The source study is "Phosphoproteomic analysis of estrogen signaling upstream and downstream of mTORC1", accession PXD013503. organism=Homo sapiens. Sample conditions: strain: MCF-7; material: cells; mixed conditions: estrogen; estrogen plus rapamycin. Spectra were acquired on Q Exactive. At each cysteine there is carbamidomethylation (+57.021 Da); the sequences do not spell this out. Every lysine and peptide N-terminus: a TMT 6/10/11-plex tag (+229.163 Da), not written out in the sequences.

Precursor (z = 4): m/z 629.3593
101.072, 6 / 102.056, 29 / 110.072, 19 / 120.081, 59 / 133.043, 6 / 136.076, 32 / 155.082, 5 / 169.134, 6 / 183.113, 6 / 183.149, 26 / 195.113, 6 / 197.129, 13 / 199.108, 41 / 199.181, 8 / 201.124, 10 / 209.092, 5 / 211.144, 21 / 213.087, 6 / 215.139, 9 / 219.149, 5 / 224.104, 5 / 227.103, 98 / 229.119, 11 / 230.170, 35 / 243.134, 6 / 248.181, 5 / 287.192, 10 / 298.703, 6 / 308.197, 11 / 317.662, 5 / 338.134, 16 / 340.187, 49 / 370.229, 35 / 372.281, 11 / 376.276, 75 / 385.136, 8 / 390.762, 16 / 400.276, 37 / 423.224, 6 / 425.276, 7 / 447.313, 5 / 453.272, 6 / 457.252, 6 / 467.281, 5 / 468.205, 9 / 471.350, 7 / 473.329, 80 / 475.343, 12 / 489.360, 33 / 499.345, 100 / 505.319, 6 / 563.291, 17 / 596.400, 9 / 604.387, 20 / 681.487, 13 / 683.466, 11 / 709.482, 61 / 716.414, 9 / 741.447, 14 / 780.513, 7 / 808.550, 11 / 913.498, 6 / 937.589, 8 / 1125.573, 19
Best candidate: GIVPIVEPEILPDGDHDLK [confident, 99%]
Mods: only the fixed ones | Molecular formula: C109[13C]8H190N24[15N]2O34 | Bond coverage: 13 of 18 | Residues the ladder does not order: P8-L11, P12-D13, G14-D15
Fragment annotation:
  376.276 y1
  489.360 y2
  604.387 y3
  741.447 y4
  913.498 y6
  457.252 y6++
  1125.573 y8
  563.291 y8++
  287.192 b1
  400.276 b2
  499.345 b3
  596.400 b4
  709.482 b5
  808.550 b6
  937.589 b7
  372.281 a2
  471.350 a3
  681.487 a5
  340.187 PEI internal
  385.136 PDGD internal
  453.272 PEIL internal
  102.056 Imm-E
  110.072 Imm-H
  230.170 cleaved tag